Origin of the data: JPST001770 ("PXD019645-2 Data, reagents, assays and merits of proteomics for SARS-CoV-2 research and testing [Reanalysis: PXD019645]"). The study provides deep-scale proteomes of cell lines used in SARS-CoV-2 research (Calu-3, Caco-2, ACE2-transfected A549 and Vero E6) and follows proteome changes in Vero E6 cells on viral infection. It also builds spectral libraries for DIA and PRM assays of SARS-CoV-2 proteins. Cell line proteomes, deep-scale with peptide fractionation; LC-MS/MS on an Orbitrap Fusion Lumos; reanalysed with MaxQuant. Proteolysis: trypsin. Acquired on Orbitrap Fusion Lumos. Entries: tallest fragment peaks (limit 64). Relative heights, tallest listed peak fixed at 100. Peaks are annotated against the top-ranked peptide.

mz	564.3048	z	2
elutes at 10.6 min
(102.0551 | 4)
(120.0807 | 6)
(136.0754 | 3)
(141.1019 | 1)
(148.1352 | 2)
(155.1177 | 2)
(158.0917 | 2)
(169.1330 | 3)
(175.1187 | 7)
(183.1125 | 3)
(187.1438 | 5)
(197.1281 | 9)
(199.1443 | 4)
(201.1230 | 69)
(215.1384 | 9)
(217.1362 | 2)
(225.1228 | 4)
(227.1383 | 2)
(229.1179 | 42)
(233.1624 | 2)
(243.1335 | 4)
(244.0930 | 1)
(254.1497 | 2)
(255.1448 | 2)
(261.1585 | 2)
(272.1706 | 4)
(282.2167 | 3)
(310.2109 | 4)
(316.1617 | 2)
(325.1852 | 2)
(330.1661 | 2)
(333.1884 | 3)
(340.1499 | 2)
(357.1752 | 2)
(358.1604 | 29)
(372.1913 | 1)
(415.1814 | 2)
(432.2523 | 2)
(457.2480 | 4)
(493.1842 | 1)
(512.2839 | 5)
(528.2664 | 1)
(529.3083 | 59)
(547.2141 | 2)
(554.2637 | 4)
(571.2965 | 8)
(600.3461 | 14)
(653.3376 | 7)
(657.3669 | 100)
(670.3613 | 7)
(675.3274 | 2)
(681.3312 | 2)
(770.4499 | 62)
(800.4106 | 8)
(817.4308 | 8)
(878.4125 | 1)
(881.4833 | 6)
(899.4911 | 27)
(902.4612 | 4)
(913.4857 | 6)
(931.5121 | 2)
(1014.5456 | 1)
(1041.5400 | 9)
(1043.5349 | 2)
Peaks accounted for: y1 (175.1187), y3 (333.1884), y4 (432.2523), y5 (529.3083), y6 (600.3461), y7 (657.3669), y8 (770.4499), y9 (899.4911), b2 (229.1179), b3 (358.1604), b5 (528.2664), y1-NH3 (158.0917), y3-NH3 (316.1617), y5-NH3 (512.2839), y9-H2O (881.4833), b3-H2O (340.1499), a2 (201.1230), a3 (330.1661), int(PV-CO) (169.1330), int(PV) (197.1281), int(LE-CO) (215.1384), int(LE-H2O) (225.1228), int(LE) (243.1335), int(GAPV) (325.1852), E immonium (102.0551)
Hits:
1. DLELGAPVASR, very high, 99%
Formula: C48H82N14O17; Mass error: -2.8 ppm